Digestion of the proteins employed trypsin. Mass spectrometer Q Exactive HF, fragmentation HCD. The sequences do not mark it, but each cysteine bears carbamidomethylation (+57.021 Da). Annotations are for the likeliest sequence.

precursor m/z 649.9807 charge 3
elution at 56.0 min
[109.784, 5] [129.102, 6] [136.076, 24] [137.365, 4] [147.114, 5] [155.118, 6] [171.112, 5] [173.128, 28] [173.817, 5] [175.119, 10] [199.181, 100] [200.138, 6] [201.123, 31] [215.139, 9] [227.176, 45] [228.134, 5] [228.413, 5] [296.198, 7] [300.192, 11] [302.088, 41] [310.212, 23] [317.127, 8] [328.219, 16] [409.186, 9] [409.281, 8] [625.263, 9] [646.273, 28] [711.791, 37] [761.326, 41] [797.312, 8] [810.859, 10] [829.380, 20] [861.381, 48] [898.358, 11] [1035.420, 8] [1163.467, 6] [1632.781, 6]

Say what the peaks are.
173.128 -> internal-TV-CO, 175.119 -> y_1, 199.181 -> a_2, 201.123 -> internal-TV, 215.139 -> internal-IT, 227.176 -> b_2, 300.192 -> internal-TVV, 310.212 -> b_3-H2O, 328.219 -> b_3, 409.186 -> y_3, 409.281 -> b_4-H2O, 625.263 -> y_5, 646.273 -> y_12^2+, 711.791 -> y_13^2+, 761.326 -> y_14^2+, 797.312 -> y_7, 810.859 -> y_15^2+, 829.380 -> y_16-CH4SO^2+, 861.381 -> y_16^2+, 898.358 -> y_8, 1035.420 -> y_9, 1163.467 -> y_10

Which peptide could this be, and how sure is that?
1. IITVVMGAQHTGDTDM[+15.9949]SR [0.99]

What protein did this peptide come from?
serine-type D-Ala-D-Ala carboxypeptidase (BSQ49_10235, A0A3Q8CZ66, Liquorilactobacillus hordei), residues 285 to 302.

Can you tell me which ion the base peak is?
That peak, m/z 199.181, is a_2: the first 2 residues (II), charge 1+, minus CO.